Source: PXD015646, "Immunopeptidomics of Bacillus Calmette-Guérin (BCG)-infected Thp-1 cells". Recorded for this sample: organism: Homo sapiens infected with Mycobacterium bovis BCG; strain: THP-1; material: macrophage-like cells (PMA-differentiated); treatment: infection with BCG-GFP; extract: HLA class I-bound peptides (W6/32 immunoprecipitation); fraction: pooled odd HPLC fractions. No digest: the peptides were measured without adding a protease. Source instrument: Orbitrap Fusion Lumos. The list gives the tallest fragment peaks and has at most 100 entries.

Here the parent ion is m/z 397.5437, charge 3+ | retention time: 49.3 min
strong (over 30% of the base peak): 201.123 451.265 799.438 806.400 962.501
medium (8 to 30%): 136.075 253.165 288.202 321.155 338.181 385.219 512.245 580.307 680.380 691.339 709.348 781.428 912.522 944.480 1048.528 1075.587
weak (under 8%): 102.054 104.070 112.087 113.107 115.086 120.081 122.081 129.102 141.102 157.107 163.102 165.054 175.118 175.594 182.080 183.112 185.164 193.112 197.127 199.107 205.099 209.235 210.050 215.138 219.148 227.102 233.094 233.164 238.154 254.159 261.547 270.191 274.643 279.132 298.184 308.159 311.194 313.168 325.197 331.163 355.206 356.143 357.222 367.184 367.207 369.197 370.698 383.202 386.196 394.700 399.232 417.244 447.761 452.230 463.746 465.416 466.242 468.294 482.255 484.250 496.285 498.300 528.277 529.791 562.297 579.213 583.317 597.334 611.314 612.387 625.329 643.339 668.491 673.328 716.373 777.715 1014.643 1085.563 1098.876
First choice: DLRPEEIRY, near certain, 99%
Modifications: none
Formula: C52H83N15O17
Calculated monoisotopic mass: 1189.6091 Da
Intensity explained: 59%
Backbone bonds with an ion: 8 of 8
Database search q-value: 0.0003
Protein: Carbohydrate sulfotransferase 14 (CHST14, Q8NCH0)
Position in protein: 193-201
Observed mass: 1189.609 Da
Residues whose order the peaks leave open: none
Fragment annotation:
- 182.080: y(1)
- 338.181: y(2)
- 451.265: y(3)
- 580.307: y(4)
- 709.348: y(5)
- 806.400: y(6)
- 962.501: y(7)
- 1075.587: y(8)
- 385.219: b(3)
- 193.112: b(3)^2
- 611.314: b(5)
- 321.155: y(2)-NH3
- 562.297: y(4)-H2O
- 691.339: y(5)-H2O
- 394.700: y(6)-H2O^2
- 367.207: b(3)-H2O
- 201.123: a(2)
- 357.222: a(3)
- 583.317: a(5)
- 199.107: int PE-CO
- 227.102: int PE
- 254.159: int RP
- 270.191: int LR
- 356.143: int PEE
- 383.202: int RPE
- 399.232: int EIR
- 496.285: int LRPE
- 512.245: int RPEE
- 528.277: int EEIR
- 625.329: int PEEIR
- 102.054: immonium E
- 112.087: immonium R-NH3
- 136.075: immonium Y